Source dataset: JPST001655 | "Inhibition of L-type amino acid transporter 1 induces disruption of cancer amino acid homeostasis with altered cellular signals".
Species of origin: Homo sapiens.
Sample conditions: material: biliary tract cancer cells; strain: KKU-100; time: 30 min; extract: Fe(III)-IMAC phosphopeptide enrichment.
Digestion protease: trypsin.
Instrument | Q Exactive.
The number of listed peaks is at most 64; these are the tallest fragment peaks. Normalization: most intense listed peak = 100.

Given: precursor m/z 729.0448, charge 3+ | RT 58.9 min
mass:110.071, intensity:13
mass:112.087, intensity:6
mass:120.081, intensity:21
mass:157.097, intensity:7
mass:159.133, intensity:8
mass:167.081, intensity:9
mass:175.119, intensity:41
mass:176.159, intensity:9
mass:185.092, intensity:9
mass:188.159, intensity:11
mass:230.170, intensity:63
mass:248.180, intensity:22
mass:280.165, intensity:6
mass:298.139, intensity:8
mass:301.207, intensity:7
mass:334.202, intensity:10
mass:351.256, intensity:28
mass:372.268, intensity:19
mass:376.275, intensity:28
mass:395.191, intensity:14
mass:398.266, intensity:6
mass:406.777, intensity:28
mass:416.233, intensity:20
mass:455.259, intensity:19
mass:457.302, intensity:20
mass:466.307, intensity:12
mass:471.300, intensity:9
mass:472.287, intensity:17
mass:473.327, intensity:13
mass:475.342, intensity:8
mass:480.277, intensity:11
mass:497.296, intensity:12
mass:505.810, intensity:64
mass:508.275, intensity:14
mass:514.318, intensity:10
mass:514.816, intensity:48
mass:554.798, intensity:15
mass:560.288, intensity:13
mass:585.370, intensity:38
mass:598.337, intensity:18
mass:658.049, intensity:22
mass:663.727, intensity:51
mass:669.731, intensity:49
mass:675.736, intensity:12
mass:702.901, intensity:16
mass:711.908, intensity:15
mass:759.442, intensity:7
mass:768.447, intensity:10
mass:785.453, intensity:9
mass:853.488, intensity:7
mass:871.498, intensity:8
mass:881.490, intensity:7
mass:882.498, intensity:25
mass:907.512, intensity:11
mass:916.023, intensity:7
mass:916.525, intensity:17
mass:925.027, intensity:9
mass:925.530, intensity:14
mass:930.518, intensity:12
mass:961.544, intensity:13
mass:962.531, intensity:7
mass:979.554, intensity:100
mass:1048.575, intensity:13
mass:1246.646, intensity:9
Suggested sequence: (+229.16)-K(+229.16)RS(+79.97)ES(+79.97)PPAELPSLR (confidence 0.99)
Modified residues: a TMT 6/10/11-plex tag on the N-terminus, a TMT 6/10/11-plex tag on K1, phosphorylation on S3 and phosphorylation on S5
Calculated monoisotopic mass: 2184.1111 Da
Error: +0.7 ppm
Share of listed intensity explained: 39%
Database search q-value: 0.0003
Fragment assignments: immonium R-NH3 = 112.087, y1 = 175.119, tag ion = 230.170, int PAE = 298.139, b2^2 = 372.268, int PPAE = 395.191, b3-H3PO4^2 = 406.777, y4-NH3 = 455.259, b4-H3PO4^2 = 471.300, y4 = 472.287, int PPAEL = 508.275, b5-H3PO4^2 = 554.798, y5 = 585.370, y7 = 785.453, y8 = 882.498, y9-H2O = 961.544, y9-NH3 = 962.531, y9 = 979.554, y10-H3PO4 = 1048.575